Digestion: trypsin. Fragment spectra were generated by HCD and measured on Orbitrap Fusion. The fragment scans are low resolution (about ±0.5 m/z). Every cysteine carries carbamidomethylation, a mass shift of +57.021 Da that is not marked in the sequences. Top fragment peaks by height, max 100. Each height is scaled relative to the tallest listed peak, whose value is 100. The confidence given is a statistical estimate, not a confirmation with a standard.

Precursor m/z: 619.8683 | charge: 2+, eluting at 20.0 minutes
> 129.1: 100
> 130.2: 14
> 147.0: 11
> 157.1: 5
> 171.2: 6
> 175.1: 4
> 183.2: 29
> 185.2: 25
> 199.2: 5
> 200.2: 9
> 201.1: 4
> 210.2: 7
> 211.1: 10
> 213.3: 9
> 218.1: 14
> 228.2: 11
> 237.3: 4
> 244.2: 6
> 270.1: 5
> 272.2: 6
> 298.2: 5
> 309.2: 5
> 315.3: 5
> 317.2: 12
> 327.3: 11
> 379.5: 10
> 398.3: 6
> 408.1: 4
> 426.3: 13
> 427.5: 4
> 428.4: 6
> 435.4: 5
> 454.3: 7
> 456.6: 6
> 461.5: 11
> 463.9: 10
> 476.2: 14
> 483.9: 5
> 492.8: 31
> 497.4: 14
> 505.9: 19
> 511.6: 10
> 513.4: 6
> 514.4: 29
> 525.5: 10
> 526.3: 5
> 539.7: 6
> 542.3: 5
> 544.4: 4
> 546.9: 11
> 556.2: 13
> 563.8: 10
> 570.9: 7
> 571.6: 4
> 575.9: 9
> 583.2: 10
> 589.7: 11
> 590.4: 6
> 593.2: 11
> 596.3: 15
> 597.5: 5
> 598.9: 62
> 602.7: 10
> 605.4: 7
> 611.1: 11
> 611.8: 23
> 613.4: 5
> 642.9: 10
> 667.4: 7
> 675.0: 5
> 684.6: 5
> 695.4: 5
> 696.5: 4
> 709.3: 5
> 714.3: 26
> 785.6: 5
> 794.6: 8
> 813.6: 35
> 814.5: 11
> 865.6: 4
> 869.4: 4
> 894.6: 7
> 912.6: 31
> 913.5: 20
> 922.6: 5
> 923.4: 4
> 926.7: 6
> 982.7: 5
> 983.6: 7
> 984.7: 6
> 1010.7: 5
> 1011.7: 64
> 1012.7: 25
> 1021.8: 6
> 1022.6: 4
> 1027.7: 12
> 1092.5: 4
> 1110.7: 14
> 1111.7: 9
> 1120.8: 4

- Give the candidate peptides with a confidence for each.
  KVVVVMEHVAK, firm, 99%

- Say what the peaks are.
  147.0  y1
218.1  y2
317.2  y3
454.3  y4
583.2  y5
714.3  y6
813.6  y7
912.6  y8
1011.7  y9
1110.7  y10
228.2  b2
327.3  b3
426.3  b4
525.5  b5
785.6  b7
922.6  b8
1021.8  b9
129.1  y1-H2O
210.2  b2-H2O
211.1  b2-NH3
309.2  b3-H2O
398.3  a4
200.2  a2 or y2-H2O
497.4  a5 or y9-H2O++
546.9  b10++ or y10-H2O++
611.1  precursor-H2O++
427.5  b4 isotope
814.5  y7 isotope
913.5  y8 isotope
1012.7  y9 isotope
1022.6  b9 isotope
1111.7  y10 isotope

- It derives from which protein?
  CoA transferase subunit B (KEC54_16290, A0AAX3WD46), residues 138 to 148 (not unique: other genes encoding it, 2).